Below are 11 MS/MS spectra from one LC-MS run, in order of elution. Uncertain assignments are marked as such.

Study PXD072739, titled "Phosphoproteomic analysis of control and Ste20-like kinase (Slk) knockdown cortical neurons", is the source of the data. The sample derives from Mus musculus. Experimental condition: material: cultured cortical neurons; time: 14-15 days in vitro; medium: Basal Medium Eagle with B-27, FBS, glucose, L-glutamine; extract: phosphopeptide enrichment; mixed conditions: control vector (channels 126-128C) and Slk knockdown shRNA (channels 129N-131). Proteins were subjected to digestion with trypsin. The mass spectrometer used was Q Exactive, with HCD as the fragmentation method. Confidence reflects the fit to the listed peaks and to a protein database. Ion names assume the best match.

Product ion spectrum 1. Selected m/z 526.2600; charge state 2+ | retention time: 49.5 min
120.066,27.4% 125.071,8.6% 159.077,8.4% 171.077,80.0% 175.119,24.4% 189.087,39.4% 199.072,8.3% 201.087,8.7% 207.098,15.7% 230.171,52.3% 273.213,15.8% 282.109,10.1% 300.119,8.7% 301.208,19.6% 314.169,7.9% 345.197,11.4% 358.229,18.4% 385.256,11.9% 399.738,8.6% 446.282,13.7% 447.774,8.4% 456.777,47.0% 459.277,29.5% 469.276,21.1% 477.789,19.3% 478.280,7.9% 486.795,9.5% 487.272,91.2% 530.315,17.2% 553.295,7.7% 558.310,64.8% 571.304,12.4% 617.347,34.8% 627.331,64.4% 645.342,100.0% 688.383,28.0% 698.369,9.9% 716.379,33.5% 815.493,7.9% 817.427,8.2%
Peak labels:
y1 120.07
y2 207.10
b1 301.21
b2 358.23
b3 487.27
b4 558.31
b5 645.34
b6 716.38
y2-H2O 189.09
b5-H2O 627.33
b6-H2O 698.37
a1 273.21
a3 459.28
a4 530.32
a5 617.35
a6 688.38
AS internal 159.08
EA internal 201.09
intact tag 230.17
Best candidate: (tmt)-AGEASAEST
Probability correct: 99%
Competing matches: none found
Monoisotopic mass: 1050.5032 Da
Precursor mass error: +2.1 ppm
Backbone bonds with an ion: 8 of 8
Residues whose order the peaks leave open: none

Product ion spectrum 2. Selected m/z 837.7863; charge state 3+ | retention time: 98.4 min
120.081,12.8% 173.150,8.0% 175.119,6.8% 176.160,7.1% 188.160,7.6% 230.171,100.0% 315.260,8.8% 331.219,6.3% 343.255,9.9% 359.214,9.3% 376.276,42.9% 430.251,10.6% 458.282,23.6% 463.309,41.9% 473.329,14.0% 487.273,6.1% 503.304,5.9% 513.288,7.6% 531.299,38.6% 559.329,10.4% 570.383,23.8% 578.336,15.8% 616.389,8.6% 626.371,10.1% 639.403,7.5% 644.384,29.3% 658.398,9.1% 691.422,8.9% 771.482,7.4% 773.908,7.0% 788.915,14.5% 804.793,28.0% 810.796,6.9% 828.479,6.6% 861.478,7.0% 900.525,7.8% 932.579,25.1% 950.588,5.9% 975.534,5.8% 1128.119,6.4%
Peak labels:
y1 376.28
y2 463.31
y3 578.34
y4 691.42
y5 828.48
b1 343.26
b2 458.28
b3 559.33
b4 658.40
b5 771.48
b6 900.53
b11-H3PO4++ 861.48
b13-H3PO4++ 975.53
a1 315.26
prec-H3PO4+++ 804.79
intact tag 230.17
Best candidate: (tmt)-LDTVLEK(tmt)S(ph)EEHIDSK(tmt) via the M+1 peak
Probability correct: 99%
Competing matches: none found
Monoisotopic mass: 2509.3285 Da
Backbone bonds with an ion: 11 of 14
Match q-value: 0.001
Residues whose order the peaks leave open: K7-E10

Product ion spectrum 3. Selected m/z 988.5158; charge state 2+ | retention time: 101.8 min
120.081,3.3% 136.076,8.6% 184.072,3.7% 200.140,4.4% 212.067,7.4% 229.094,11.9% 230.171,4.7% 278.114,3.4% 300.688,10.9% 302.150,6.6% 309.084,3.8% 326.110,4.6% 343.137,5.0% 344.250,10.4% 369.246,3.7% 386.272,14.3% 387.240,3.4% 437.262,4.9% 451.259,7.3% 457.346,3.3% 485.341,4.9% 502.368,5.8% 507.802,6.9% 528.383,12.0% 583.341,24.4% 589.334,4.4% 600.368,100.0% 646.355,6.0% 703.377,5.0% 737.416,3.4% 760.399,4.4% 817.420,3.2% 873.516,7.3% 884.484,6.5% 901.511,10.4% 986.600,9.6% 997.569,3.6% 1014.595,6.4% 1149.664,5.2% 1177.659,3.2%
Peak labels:
b1 386.27
b2 485.34
b3 600.37
b6 901.51
b7 1014.60
b7++ 507.80
b8 1177.66
b8++ 589.33
b9++ 646.36
b10++ 703.38
b11++ 760.40
b12++ 817.42
b3-NH3 583.34
b5-NH3 737.42
b6-NH3 884.48
b7-NH3 997.57
a2 457.35
a6 873.52
a7 986.60
a8 1149.66
NN internal 229.09
YN internal 278.11
PGF internal 302.15
NNN internal 343.14
immonium F 120.08
immonium Y 136.08
intact tag 230.17
Best candidate: (tmt)-RVDPGFIYNNNNNLP
Probability correct: 99%
Competing matches: none found
Monoisotopic mass: 1975.0115 Da
Precursor mass error: +2.8 ppm
Backbone bonds with an ion: 10 of 14
Residues whose order the peaks leave open: P4-F6, N13-P15

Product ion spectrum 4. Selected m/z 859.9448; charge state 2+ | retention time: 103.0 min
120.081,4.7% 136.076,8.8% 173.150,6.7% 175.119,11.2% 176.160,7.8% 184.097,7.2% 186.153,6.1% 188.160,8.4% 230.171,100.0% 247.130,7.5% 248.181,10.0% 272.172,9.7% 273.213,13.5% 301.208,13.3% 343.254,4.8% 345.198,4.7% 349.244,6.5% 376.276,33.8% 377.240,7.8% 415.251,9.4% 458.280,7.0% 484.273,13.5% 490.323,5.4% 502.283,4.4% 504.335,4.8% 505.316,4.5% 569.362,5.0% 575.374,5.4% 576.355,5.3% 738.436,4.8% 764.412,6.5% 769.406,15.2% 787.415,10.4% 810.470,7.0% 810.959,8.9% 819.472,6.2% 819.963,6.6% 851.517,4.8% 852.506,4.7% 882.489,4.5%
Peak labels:
y1 376.28
y2 504.34
y3 575.37
y4 738.44
y5 851.52
b1 301.21
b2 415.25
b3-H3PO4 484.27
b6-H3PO4 769.41
b7-H3PO4 882.49
a1 273.21
prec-H3PO4++ 810.47
immonium Y 136.08
intact tag 230.17
Best candidate: (tmt)-ANS(ph)LGDLYAQK(tmt) via the M+1 peak
Probability correct: 70%
Competing matches: something unlisted (confidence 30%)

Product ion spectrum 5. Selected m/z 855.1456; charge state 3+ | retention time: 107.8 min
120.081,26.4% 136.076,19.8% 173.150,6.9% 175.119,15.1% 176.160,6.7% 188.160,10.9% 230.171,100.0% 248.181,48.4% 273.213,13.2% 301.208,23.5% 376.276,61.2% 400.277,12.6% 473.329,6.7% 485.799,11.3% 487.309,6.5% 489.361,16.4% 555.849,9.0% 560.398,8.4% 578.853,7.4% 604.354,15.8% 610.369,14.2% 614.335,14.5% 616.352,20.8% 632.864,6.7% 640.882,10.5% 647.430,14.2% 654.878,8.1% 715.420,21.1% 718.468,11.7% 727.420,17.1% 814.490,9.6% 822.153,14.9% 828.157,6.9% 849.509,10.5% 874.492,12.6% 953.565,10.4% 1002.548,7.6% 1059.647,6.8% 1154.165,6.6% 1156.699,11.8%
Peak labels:
y1 376.28
y2 489.36
y3 560.40
y4 647.43
y5 718.47
y6 849.51
y8 1059.65
y9 1156.70
y9++ 578.85
b1 301.21
b2 400.28
b3 487.31
b4 616.35
b5 715.42
b6 814.49
b7++ 485.80
b7-NH3 953.57
b10-H3PO4++ 604.35
b11-H3PO4++ 654.88
a1 273.21
prec-H3PO4+++ 822.15
intact tag 230.17
Best candidate: (tmt)-AVSEVVRPAS(ph)TPPIMASAIK(tmt) via the M+1 peak
Probability correct: 85%
Competing matches: (tmt)-AVSEVVRPAST(ph)PPIMASAIK(tmt) via the M+1 peak (confidence 10%)
Monoisotopic mass: 2561.4058 Da
Backbone bonds with an ion: 15 of 19
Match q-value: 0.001
Residues whose order the peaks leave open: P8-T11, P13-I14

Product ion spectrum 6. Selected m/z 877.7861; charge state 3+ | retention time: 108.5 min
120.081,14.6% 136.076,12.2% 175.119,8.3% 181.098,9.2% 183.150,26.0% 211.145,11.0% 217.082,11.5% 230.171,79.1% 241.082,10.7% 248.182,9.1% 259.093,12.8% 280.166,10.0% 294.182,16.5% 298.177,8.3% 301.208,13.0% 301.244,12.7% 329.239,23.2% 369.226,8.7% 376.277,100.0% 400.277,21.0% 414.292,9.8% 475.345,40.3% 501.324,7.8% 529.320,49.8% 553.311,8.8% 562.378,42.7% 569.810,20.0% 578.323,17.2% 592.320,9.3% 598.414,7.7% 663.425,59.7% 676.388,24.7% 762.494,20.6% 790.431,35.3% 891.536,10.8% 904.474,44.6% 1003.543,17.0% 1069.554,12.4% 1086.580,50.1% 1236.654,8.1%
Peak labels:
y1 376.28
y2 475.35
y3 562.38
y4 663.43
y5 762.49
y6 891.54
y9 1236.65
b1 329.24
b2 400.28
b3 529.32
b4 676.39
b5 790.43
b6 904.47
b7 1003.54
b8-H3PO4 1086.58
a1 301.24
a3 501.32
PL-CO internal 183.15
PL internal 211.15
SE internal 217.08
EE-H2O internal 241.08
EE internal 259.09
PLS-H2O internal 280.17
PLS internal 298.18
immonium F 120.08
intact tag 230.17
Best candidate: (tmt)-VAEFNNVT(ph)PLSEEEVTSVK(tmt) via the M+1 peak
Probability correct: 99%
Competing matches: none found
Monoisotopic mass: 2629.3294 Da
Backbone bonds with an ion: 14 of 18
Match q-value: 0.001
Residues whose order the peaks leave open: T8-L10, S11-E13

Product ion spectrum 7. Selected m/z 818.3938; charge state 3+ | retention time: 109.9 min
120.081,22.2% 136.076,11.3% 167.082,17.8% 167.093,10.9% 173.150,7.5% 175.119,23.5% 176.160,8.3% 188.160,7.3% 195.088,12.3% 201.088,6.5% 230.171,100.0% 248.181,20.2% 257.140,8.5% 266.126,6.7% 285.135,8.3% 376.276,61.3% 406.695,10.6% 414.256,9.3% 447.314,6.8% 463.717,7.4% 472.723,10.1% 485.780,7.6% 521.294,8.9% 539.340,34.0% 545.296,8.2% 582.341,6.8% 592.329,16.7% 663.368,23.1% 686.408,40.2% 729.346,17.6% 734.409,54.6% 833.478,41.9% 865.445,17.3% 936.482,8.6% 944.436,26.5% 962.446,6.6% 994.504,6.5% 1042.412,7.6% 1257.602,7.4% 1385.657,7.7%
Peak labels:
y1 376.28
y2 539.34
y3 686.41
y4 833.48
b2 414.26
b3 545.30
b7 1042.41
b5-H3PO4 729.35
b7-H3PO4 944.44
b10-H3PO4 1257.60
b12-H3PO4 1385.66
GH-CO internal 167.09
GH internal 195.09
AE internal 201.09
HF-CO internal 257.14
AGH internal 266.13
HF internal 285.14
immonium F 120.08
immonium Y 136.08
intact tag 230.17
Best candidate: (tmt)-PSMS(ph)DTNLAEAGHFFYK(tmt)
Probability correct: 90%
Competing matches: (tmt)-PSMSDT(ph)NLAEAGHFFYK(tmt) (confidence 5%)
Monoisotopic mass: 2452.1540 Da
Precursor mass error: +2.3 ppm
Backbone bonds with an ion: 7 of 16
Residues whose order the peaks leave open: P1-S2, S4-N7, L8-H13

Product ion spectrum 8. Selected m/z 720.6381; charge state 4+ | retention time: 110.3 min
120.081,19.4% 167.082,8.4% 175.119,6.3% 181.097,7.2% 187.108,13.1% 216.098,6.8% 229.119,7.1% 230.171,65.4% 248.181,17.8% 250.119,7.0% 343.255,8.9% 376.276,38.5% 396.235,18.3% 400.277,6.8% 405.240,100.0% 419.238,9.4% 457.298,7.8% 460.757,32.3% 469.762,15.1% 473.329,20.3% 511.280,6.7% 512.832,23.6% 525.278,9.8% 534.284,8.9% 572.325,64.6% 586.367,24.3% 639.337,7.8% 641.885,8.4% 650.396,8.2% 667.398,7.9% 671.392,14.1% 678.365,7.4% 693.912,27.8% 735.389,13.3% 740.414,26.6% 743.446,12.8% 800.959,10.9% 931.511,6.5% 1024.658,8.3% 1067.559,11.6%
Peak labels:
y1 376.28
b4 678.37
y7-H2O++ 572.33
intact tag 230.17
Best candidate: (tmt)-TLSM(ox)IEEEIRAAQEREEELK(tmt) via the M+1 peak
Probability correct: 60%
Competing matches: something unlisted (confidence 40%)

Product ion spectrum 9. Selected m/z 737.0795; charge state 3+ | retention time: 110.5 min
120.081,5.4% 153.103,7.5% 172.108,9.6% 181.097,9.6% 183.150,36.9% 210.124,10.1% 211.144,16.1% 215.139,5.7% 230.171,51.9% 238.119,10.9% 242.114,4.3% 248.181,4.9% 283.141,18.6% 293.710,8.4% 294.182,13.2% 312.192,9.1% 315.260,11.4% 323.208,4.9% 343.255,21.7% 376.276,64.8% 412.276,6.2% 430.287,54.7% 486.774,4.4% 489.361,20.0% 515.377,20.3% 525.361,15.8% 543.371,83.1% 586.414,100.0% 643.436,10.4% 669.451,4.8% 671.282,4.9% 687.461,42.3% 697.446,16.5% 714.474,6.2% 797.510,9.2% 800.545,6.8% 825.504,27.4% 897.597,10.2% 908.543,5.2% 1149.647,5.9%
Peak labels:
y1 376.28
y2 489.36
y3 586.41
y3++ 293.71
y4 687.46
y5 800.55
y6 897.60
b1 343.26
b2 430.29
b3 543.37
b5 697.45
b6 825.50
y4-H2O 669.45
b2-H2O 412.28
b3-H2O 525.36
b7-CH4SO 908.54
a1 315.26
a3 515.38
a6 797.51
LP-CO internal 183.15
LP internal 211.14
IT internal 215.14
PGQ internal 283.14
PIT-H2O internal 294.18
PIT internal 312.19
intact tag 230.17
Best candidate: (tmt)-ISLPGQM(ox)TGT(ph)PITPLK(tmt) via the M+1 peak
Probability correct: 80%
Competing matches: (tmt)-ISLPGQM(ox)T(ph)GTPITPLK(tmt) via the M+1 peak (confidence 20%)

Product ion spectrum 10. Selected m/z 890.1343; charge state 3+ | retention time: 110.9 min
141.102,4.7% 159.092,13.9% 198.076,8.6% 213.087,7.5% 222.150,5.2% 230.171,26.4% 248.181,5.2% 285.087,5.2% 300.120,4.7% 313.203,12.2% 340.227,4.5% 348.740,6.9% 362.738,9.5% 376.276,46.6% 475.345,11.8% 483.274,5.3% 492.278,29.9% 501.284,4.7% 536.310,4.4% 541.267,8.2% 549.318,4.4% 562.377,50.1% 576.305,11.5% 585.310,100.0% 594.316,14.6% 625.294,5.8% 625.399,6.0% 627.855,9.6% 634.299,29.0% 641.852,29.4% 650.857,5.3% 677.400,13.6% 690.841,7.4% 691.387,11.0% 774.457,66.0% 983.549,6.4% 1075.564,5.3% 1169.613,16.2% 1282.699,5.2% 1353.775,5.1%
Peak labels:
y1 376.28
y2 475.35
y3 562.38
y4 677.40
y5 774.46
y7 1075.56
b2++ 222.15
b8++ 541.27
b10++ 634.30
b11++ 690.84
b4-H3PO4 625.40
b4-H3PO4++ 313.20
b5-H3PO4++ 362.74
b8-H3PO4 983.55
b8-H3PO4++ 492.28
b10-H3PO4 1169.61
b10-H3PO4++ 585.31
b10-H2O++ 625.29
b11-H3PO4 1282.70
b11-H3PO4++ 641.85
b12-H3PO4++ 691.39
DP internal 213.09
PDS internal 300.12
immonium W 159.09
intact tag 230.17
Best candidate: (tmt)-GRIS(ph)VGSDADLVIWDPDSVK(tmt) via the M+1 peak
Probability correct: 99%
Competing matches: none found
Monoisotopic mass: 2666.3722 Da
Backbone bonds with an ion: 10 of 19
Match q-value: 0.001
Residues whose order the peaks leave open: G1-R2, I3-D8, A9-D10, V12-I13, W14-D15

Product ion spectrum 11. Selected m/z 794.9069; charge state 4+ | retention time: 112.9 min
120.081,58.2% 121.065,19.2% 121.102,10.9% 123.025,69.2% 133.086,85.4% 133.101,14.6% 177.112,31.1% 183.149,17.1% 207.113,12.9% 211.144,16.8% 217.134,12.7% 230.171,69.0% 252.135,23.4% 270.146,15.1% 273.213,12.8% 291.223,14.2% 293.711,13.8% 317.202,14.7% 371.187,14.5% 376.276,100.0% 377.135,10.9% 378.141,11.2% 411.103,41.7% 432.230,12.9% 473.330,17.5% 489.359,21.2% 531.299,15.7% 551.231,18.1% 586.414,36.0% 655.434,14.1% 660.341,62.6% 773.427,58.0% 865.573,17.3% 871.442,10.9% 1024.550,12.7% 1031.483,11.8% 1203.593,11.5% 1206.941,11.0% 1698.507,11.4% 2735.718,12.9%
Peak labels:
y1 376.28
y2 489.36
y3 586.41
y3++ 293.71
b1 317.20
b2 432.23
b3 531.30
b4 660.34
b5 773.43
y4-H3PO4 655.43
y6-H3PO4 865.57
b8-H2O 1024.55
IP-CO internal 183.15
IP internal 211.14
PAT-H2O internal 252.14
PAT internal 270.15
PLS(ph) internal 378.14
immonium F 120.08
intact tag 230.17
Best candidate: (tmt)-SDVEIPATVTAFSFEDDSAPLS(ph)PLK(tmt) via the M+2 peak
Probability correct: 90%
Competing matches: none found
Monoisotopic mass: 3173.5827 Da
Backbone bonds with an ion: 8 of 24
Residues whose order the peaks leave open: P6-S22